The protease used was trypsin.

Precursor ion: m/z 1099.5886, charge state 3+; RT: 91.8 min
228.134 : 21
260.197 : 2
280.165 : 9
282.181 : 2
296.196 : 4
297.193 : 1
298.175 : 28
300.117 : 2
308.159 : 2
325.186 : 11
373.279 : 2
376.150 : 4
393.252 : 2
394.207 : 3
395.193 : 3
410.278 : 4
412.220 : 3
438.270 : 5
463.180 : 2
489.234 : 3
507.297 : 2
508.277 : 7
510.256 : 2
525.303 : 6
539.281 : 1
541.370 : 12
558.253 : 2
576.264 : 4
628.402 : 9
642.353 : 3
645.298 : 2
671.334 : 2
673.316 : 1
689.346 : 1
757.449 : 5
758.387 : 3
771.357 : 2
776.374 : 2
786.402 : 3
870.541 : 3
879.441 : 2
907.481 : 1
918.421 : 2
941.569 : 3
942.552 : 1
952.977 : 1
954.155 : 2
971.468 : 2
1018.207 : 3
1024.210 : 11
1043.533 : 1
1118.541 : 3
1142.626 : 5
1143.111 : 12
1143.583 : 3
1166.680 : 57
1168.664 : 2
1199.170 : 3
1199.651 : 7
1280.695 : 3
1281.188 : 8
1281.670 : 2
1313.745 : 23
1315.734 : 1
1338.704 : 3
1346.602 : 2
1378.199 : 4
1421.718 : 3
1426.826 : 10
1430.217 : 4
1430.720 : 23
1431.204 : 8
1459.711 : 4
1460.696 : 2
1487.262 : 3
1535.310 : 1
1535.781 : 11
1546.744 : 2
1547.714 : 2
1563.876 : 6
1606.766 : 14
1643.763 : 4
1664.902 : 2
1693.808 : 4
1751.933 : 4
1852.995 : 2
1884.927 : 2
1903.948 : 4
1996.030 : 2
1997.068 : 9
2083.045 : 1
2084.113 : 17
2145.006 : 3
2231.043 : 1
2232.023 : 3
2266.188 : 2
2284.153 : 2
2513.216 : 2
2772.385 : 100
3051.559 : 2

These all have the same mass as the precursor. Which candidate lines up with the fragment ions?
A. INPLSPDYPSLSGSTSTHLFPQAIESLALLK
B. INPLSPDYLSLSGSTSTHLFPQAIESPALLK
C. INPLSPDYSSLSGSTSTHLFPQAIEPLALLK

B fits best.

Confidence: 0.99
Explained peaks: b2 = 228.134 | y2 = 260.197 | int(PLS-H2O) = 280.165 | int(PAL) = 282.181 | a3 = 297.193 | int(PLS) = 298.175 | int(SPD) = 300.117 | b3-NH3 = 308.159 | b3 = 325.186 | y3 = 373.279 | int(PDY) = 376.150 | a4 = 410.278 | int(NPLS) = 412.220 | b4 = 438.270 | int(SPDY) = 463.180 | int(PDYL) = 489.234 | b5-H2O = 507.297 | b5-NH3 = 508.277 | int(PLSPD) = 510.256 | b5 = 525.303 | int(PQAIE) = 539.281 | y5 = 541.370 | int(PDYLS) = 576.264 | y6 = 628.402 | int(PLSPDY) = 673.316 | int(PDYLSL) = 689.346 | y7 = 757.449 | y8 = 870.541 | y9 = 941.569 | y22^2 = 1142.626 | y11 = 1166.680 | y23^2 = 1199.170 | y24^2 = 1280.695 | y24^2+i = 1281.188 | y12 = 1313.745 | y26-NH3^2 = 1378.199 | y27-NH3^2 = 1421.718 | y13 = 1426.826 | y27^2 = 1430.217 | y29^2 = 1535.310 | y14 = 1563.876 | y17 = 1852.995 | y19 = 1997.068 | y20 = 2084.113 | y22-H2O = 2266.188 | y29-H2O = 3051.559